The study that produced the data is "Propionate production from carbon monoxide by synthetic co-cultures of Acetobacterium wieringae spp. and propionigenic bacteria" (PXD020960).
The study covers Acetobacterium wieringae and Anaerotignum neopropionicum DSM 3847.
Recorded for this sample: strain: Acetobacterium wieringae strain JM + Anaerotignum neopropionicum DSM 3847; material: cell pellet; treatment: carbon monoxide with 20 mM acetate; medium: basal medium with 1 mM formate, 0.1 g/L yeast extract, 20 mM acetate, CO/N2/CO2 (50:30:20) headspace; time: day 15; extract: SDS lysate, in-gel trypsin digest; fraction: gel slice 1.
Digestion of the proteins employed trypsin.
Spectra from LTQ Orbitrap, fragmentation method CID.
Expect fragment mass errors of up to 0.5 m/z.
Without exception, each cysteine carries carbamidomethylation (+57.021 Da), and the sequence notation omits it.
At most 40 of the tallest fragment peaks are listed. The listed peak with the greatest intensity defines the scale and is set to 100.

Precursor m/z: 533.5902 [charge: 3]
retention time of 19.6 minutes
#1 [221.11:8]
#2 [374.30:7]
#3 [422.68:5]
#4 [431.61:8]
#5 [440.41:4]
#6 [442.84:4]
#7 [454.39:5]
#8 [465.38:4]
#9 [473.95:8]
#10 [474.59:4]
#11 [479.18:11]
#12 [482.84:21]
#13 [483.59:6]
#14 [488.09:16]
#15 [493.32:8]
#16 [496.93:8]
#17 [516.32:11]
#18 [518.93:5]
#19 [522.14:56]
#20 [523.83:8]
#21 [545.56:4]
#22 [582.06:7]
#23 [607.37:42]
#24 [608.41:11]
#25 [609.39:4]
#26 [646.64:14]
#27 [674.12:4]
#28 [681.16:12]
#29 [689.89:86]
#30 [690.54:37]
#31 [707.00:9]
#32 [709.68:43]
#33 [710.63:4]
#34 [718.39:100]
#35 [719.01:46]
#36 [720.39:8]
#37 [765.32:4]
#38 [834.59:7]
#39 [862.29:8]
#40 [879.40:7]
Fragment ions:
  493.32 y4
  607.37 y5
  720.39 y6
  834.59 y7
  582.06 y10²⁺
  646.64 y11²⁺
  689.89 y12²⁺
  718.39 y13²⁺
  221.11 b2
  765.32 b7
  879.40 b8
  440.41 b8²⁺
  496.93 b9²⁺
  374.30 b7-H2O²⁺
  488.09 b9-H2O²⁺ or b9-NH3²⁺
  608.41 y5+i
Peptide call: YGSERGDNLNQFAK
Confidence: 0.99
Runners-up: none in contention
Modified residues: none | Error: +0.2 ppm | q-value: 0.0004 | Protein match: Endo-1,4-beta-xylanase A (xynA1_1, A0A136WID8) | Species: Anaerotignum neopropionicum | Precursor neutral mass: 1597.749 Da | Order not shown by the fragments: R5-D7, Q11-K14